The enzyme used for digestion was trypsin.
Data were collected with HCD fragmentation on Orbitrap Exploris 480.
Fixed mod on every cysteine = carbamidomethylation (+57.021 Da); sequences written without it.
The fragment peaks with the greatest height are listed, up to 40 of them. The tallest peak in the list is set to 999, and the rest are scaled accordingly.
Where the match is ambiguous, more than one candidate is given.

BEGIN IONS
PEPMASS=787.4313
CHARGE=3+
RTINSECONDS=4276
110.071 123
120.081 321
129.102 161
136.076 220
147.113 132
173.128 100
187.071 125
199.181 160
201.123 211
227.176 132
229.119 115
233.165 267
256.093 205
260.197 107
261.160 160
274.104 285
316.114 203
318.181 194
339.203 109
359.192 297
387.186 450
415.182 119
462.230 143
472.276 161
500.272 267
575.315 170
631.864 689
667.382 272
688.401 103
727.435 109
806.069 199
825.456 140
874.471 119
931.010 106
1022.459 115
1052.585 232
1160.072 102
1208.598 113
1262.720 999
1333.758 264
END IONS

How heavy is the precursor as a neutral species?
In daltons, 2359.272, from (m/z − 1.00728) × 3.

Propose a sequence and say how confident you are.
GTDIILGEEVAPLGGLHIIGTER (confidence 0.99)

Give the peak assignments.
- y4, 462.230
- y5, 575.315
- y6, 688.401
- y7, 825.456
- y10, 1052.585
- y12, 1262.720
- y12(2+), 631.864
- y13, 1333.758
- y13(2+), 667.382
- y17(2+), 874.471
- y18(2+), 931.010
- b3, 274.104
- b4, 387.186
- b5, 500.272
- b3-H2O, 256.093
- a4, 359.192
- a5, 472.276
- int GE, 187.071
- int II-CO, 199.181
- int DI-CO, 201.123
- int II, 227.176
- int DI, 229.119
- int GEE, 316.114
- int APLG, 339.203
- int GEEV, 415.182
- H immonium, 110.071

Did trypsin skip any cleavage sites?
No, none.

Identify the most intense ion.
The peak at m/z 1262.720 belongs to y12, i.e. the last 12 residues (PLGGLHIIGTER), charge 1+.

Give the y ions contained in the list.
y4, y5, y6, y7, y10, y12, y13, y17 and y18.

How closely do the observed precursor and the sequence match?
Since the calculated m/z is 787.4322, the error works out to -1.1 ppm.